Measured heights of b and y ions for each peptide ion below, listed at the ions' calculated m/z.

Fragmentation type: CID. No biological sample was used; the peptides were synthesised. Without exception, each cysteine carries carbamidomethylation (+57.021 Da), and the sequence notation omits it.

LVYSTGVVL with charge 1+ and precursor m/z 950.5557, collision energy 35
- 488.3079 3 [y5]
- 564.3028 2 [b5]
- 575.3399 5 [y6]
- 621.3243 16 [b6]
- 720.3926 70 [b7]
- 738.4033 14 [y7]
- 819.4611 100 [b8]
- 837.4716 2 [y8]

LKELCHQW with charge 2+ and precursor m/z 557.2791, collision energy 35
- 205.0972 10 [y1]
- 242.1863 25 [b2]
- 242.6601 4 [b4^2]
- 333.1557 11 [y2]
- 371.2289 19 [b3]
- 372.1683 3 [y5^2]
- 391.2049 3 [b6^2]
- 436.6896 3 [y6^2]
- 455.2342 100 [b7^2]
- 470.2146 27 [y3]
- 484.3130 13 [b4]
- 500.7371 36 [y7^2]
- 630.2453 28 [y4]
- 644.3436 13 [b5]
- 743.3293 28 [y5]
- 781.4025 52 [b6]
- 872.3719 88 [y6]
- 909.4611 24 [b7]
- 1000.4669 2 [y7]

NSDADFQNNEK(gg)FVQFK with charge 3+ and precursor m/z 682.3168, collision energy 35
- 202.0822 6 [b2]
- 294.1812 7 [y2]
- 317.1092 7 [b3]
- 388.1463 4 [b4]
- 422.2398 12 [y3]
- 455.7609 10 [y6^2]
- 503.1732 6 [b5]
- 520.2822 4 [y7^2]
- 521.3082 14 [y4]
- 577.3036 13 [y8^2]
- 634.3251 22 [y9^2]
- 650.2416 7 [b6]
- 668.3766 26 [y5]
- 689.2869 3 [b11^2]
- 698.3544 11 [y10^2]
- 762.8211 3 [b12^2]
- 771.8886 56 [y11^2]
- 778.3002 3 [b7]
- 812.3553 2 [b13^2]
- 829.4021 42 [y12^2]
- 864.9207 100 [y13^2]
- 876.3846 2 [b14^2]
- 892.3431 4 [b8]
- 910.5145 7 [y6]
- 922.4341 98 [y14^2]
- 949.9188 2 [b15^2]
- 965.9501 27 [y15^2]
- 1006.3861 1 [b9]
- 1039.5571 2 [y7]

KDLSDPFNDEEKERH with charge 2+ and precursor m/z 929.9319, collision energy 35
- 312.1779 2 [y2]
- 357.2133 2 [b3]
- 441.2205 2 [y3]
- 559.2722 48 [b5]
- 569.3154 5 [y4]
- 650.7994 19 [y10^2]
- 698.3580 4 [y5]
- 751.8290 2 [y12^2]
- 803.3934 2 [b7]
- 808.3710 32 [y13^2]
- 827.4006 18 [y6]
- 852.3972 23 [b14^2]
- 865.8845 16 [y14^2]
- 917.4363 1 [b8]
- 942.4276 3 [y7]
- 1032.4633 12 [b9]
- 1056.4705 3 [y8]
- 1161.5059 3 [b10]
- 1203.5389 1 [y9]
- 1290.5485 4 [b11]
- 1300.5917 100 [y10]
- 1415.6187 3 [y11]
- 1418.6434 2 [b12]
- 1502.6506 2 [y12]
- 1547.6860 2 [b13]
- 1615.7347 1 [y13]
- 1703.7871 1 [b14]

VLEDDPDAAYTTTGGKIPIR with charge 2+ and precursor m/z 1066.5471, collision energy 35
- 342.2024 1 [b3]
- 385.2558 16 [y3]
- 498.3398 7 [y4]
- 572.2562 7 [b5]
- 626.4348 2 [y5]
- 674.8828 8 [y13^2]
- 683.4563 4 [y6]
- 732.3963 2 [y14^2]
- 740.4777 11 [y7]
- 780.9227 100 [y15^2]
- 784.3359 5 [b7]
- 838.4361 29 [y16^2]
- 841.5254 11 [y8]
- 855.3730 4 [b8]
- 895.9496 9 [y17^2]
- 926.4102 5 [b9]
- 942.5731 14 [y9]
- 960.4709 10 [y18^2]
- 1017.0129 4 [y19^2]
- 1043.6207 26 [y10]
- 1089.4735 3 [b10]
- 1190.5211 1 [b11]
- 1206.6841 29 [y11]
- 1277.7212 18 [y12]
- 1291.5688 2 [b12]
- 1348.7583 24 [y13]
- 1463.7853 2 [y14]
- 1560.8380 27 [y15]
- 1634.7544 2 [b16]
- 1675.8650 3 [y16]
- 1747.8385 14 [b17]
- 1957.9753 2 [b19]

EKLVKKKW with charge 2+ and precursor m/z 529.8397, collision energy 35
- 205.0972 18 [y1]
- 258.1448 18 [b2]
- 333.1921 27 [y2]
- 371.2289 27 [b3]
- 427.7947 100 [b7^2]
- 461.2871 18 [y3]
- 465.3184 55 [y7^2]
- 470.2973 18 [b4]
- 589.3820 36 [y4]
- 598.3923 18 [b5]
- 688.4504 27 [y5]
- 726.4872 36 [b6]
- 801.5345 55 [y6]
- 854.5822 36 [b7]

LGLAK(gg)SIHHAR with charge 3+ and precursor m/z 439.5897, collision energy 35
- 171.1128 7 [b2]
- 175.1190 1 [y1]
- 246.1561 2 [y2]
- 260.6406 5 [y4^2]
- 284.1969 6 [b3]
- 317.1826 2 [y5^2]
- 355.2340 2 [b4]
- 360.6986 10 [y6^2]
- 383.2150 58 [y3]
- 467.7771 3 [b8^2]
- 481.7676 30 [y7^2]
- 517.2861 65 [y8^2]
- 520.2739 6 [y4]
- 571.8251 1 [b10^2]
- 573.8282 58 [y9^2]
- 597.3719 2 [b5]
- 602.3389 100 [y10^2]
- 684.4039 1 [b6]
- 720.3900 2 [y6]

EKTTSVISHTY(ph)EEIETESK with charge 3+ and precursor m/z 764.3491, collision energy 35
- 230.6237 3 [b4^2]
- 234.1448 11 [y2]
- 258.1448 10 [b2]
- 297.1425 4 [y5^2]
- 353.6845 3 [y6^2]
- 359.1925 6 [b3]
- 363.1874 7 [y3]
- 380.2160 4 [b7^2]
- 418.2058 3 [y7^2]
- 423.7320 13 [b8^2]
- 460.2402 7 [b4]
- 464.2351 21 [y4]
- 482.7271 14 [y8^2]
- 492.2614 3 [b9^2]
- 542.7853 9 [b10^2]
- 547.2722 7 [b5]
- 593.2777 84 [y5]
- 604.2419 6 [y9^2]
- 646.3406 20 [b6]
- 654.7658 69 [y10^2]
- 664.3001 13 [b11^2]
- 706.3618 74 [y6]
- 723.2952 41 [y11^2]
- 728.8214 30 [b12^2]
- 766.8113 7 [y12^2]
- 793.3427 6 [b13^2]
- 823.3533 53 [y13^2]
- 835.4044 19 [y7]
- 846.4567 7 [b8]
- 849.8848 9 [b14^2]
- 872.8875 41 [y14^2]
- 914.4061 7 [b15^2]
- 916.4035 67 [y15^2]
- 964.4470 27 [y8]
- 966.9274 91 [y16^2]
- 983.5156 3 [b9]
- 1017.4512 100 [y17^2]
- 1029.4512 14 [b17^2]
- 1072.9672 3 [b18^2]
- 1081.4987 9 [y18^2]
- 1084.5634 3 [b10]
- 1207.4766 13 [y9]
- 1308.5243 16 [y10]
- 1327.5930 3 [b11]
- 1445.5833 1 [y11]
- 1532.6152 4 [y12]

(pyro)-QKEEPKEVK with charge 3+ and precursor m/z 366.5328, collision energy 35
- 147.1128 4 [y1]
- 188.1155 3 [y3^2]
- 240.1343 8 [b2]
- 246.1812 12 [y2]
- 300.6894 100 [y5^2]
- 375.2238 4 [y3]
- 426.7085 8 [b7^2]
- 429.7320 6 [y7^2]
- 476.2427 7 [b8^2]
- 498.2195 22 [b4]
- 503.3188 3 [y4]
- 595.2722 2 [b5]
- 600.3715 3 [y5]
- 723.3672 2 [b6]

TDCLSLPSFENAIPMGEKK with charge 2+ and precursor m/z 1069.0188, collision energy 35
- 377.1125 2 [b3]
- 461.2718 3 [y4]
- 558.7896 4 [y10^2]
- 577.2286 3 [b5]
- 592.3123 2 [y5]
- 632.3237 1 [y11^2]
- 689.3651 60 [y6]
- 690.3127 18 [b6]
- 724.3661 7 [y13^2]
- 780.9081 2 [y14^2]
- 787.3655 1 [b7]
- 802.4492 7 [y7]
- 824.4242 5 [y15^2]
- 873.4863 4 [y8]
- 874.3975 3 [b8]
- 880.9662 5 [y16^2]
- 960.9815 31 [y17^2]
- 987.5292 9 [y9]
- 995.9661 6 [b18^2]
- 1018.4950 3 [y18^2]
- 1021.4659 4 [b9]
- 1116.5718 5 [y10]
- 1150.5085 2 [b10]
- 1263.6401 3 [y11]
- 1264.5514 2 [b11]
- 1335.5885 4 [b12]
- 1350.6722 5 [y12]
- 1447.7250 100 [y13]
- 1448.6726 55 [b13]
- 1560.8091 9 [y14]
- 1647.8411 6 [y15]

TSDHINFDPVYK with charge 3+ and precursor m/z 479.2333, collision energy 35
- 189.0870 12 [b2]
- 253.6523 15 [y4^2]
- 277.6321 2 [b5^2]
- 304.1139 11 [b3]
- 310.1761 18 [y2]
- 311.1658 3 [y5^2]
- 334.6536 5 [b6^2]
- 384.7000 7 [y6^2]
- 408.1878 35 [b7^2]
- 409.2445 26 [y3]
- 441.1729 14 [b4]
- 441.7214 100 [y7^2]
- 465.7012 36 [b8^2]
- 498.2635 7 [y8^2]
- 506.2973 51 [y4]
- 514.2276 5 [b9^2]
- 554.2569 10 [b5]
- 563.7618 2 [b10^2]
- 566.7929 4 [y9^2]
- 621.3243 47 [y5]
- 624.3064 57 [y10^2]
- 668.2998 44 [b6]
- 768.3926 39 [y6]
- 815.3682 3 [b7]
- 882.4356 2 [y7]
- 930.3952 4 [b8]

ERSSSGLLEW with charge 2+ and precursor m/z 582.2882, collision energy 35
- 205.0972 39 [y1]
- 286.1510 2 [b2]
- 334.1397 15 [y2]
- 373.1830 2 [b3]
- 415.7220 3 [b8^2]
- 447.2238 16 [y3]
- 460.2150 4 [b4]
- 480.2433 30 [b9^2]
- 517.7669 4 [y9^2]
- 547.2471 4 [b5]
- 560.3079 9 [y4]
- 604.2686 3 [b6]
- 617.3293 2 [y5]
- 704.3614 2 [y6]
- 717.3526 33 [b7]
- 791.3934 2 [y7]
- 830.4366 56 [b8]
- 878.4254 3 [y8]
- 959.4792 100 [b9]